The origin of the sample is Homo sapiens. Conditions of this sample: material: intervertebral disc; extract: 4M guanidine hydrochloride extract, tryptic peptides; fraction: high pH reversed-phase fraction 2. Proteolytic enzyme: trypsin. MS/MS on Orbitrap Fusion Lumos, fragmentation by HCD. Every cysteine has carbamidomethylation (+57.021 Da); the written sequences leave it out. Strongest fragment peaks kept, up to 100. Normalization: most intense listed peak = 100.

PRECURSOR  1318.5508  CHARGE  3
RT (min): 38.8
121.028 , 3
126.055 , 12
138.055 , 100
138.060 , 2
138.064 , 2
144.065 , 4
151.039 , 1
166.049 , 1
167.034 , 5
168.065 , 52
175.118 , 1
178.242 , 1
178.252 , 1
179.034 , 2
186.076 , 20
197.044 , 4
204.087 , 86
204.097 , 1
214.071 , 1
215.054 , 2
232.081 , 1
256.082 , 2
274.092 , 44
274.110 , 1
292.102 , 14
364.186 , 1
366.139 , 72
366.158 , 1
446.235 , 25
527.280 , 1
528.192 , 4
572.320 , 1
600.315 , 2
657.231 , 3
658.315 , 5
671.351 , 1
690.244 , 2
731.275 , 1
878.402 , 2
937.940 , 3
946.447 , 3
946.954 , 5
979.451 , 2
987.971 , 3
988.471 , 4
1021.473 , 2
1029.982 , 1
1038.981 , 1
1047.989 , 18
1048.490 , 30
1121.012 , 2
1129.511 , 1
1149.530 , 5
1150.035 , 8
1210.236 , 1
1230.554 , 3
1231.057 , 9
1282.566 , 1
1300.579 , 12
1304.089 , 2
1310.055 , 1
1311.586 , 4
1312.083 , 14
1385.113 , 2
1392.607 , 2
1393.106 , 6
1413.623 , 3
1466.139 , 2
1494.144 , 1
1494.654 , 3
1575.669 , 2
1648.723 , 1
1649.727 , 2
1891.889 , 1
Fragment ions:
* 175.12 = y1 +R
* 446.24 = y4 +PSS
* 658.32 = y6 +PD
* 878.40 = y8 +GY
* 979.45 = y9 +T
* 364.19 = b3 +TVY
* 600.32 = b5 +VH
* 671.35 = b6 +A
* 572.32 = a5
* 138.06 = ox HexNAc fragment
* 144.07 = ox HexNAc fragment
* 168.07 = ox HexNAc-2H2O
* 186.08 = ox HexNAc-H2O
* 204.09 = ox HexNAc
* 274.09 = ox NeuAc-H2O
* 292.10 = ox NeuAc
* 366.14 = ox HexHexNAc
* 528.19 = ox Hex2HexNAc
* 657.23 = ox HexHexNAcNeuAc
* 946.45 = Y0^2
* 1047.99 = Y1^2
* 1121.01 = Y1+Fuc^2
* 1149.53 = Y2^2
* 1230.55 = Y3^2
* 1311.59 = Y4^2
* 1392.61 = Y5^2
* 1891.89 = Y0
* 946.95 = Y0^2 M+1
* 1048.49 = Y1^2 M+1
* 1150.04 = Y2^2 M+1
* 1231.06 = Y3^2 M+1
* 1312.08 = Y4^2 M+1
* 1393.11 = Y5^2 M+1
Putative peptide: TVYVHAN[Glycan:HexNAc4Hex5Fuc1NeuAc1]QTGYPDPSSR via the M+2 peak 0.90
Calculated monoisotopic mass: 3950.6210 Da | Bonds covered: 8 of 16 | Protein's organism: Homo sapiens | Neutral mass: 3952.631 Da (M+2 peak)